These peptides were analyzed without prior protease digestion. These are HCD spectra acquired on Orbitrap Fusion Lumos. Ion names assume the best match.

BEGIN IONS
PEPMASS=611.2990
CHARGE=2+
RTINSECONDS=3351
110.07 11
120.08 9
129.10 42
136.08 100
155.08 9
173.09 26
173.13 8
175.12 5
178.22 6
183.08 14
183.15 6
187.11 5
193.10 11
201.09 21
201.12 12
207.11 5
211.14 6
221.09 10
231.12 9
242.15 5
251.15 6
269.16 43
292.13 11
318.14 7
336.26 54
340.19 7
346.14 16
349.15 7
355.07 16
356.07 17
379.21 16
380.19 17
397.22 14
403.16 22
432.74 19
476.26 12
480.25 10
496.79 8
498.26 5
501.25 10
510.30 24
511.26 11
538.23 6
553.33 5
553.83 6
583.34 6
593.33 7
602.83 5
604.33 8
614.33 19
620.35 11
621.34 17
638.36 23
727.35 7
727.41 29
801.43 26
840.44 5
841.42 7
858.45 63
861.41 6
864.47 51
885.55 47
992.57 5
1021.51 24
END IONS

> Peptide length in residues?
A total of 10 residues.

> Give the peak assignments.
Imm-H at 110.07, Imm-Y at 136.08, a2 at 173.09, b2-H2O at 183.08, internal YG-CO at 193.10, b2 at 201.09, internal YG at 221.09, internal QI at 242.15, y2-H2O at 251.15, y2 at 269.16, internal YQ at 292.13, b3-H2O at 346.14, internal GYQ at 349.15, y3-H2O at 379.21, y3-NH3 at 380.19, y3 at 397.22, b4-H2O at 403.16, y4 at 510.30, y8++ at 511.26, y5-NH3 at 621.34, y5 at 638.36, y6 at 801.43, y7-NH3 at 841.42, y7 at 858.45, y8 at 1021.51

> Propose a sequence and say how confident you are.
EAYGYQIQHI
Match probability: 99%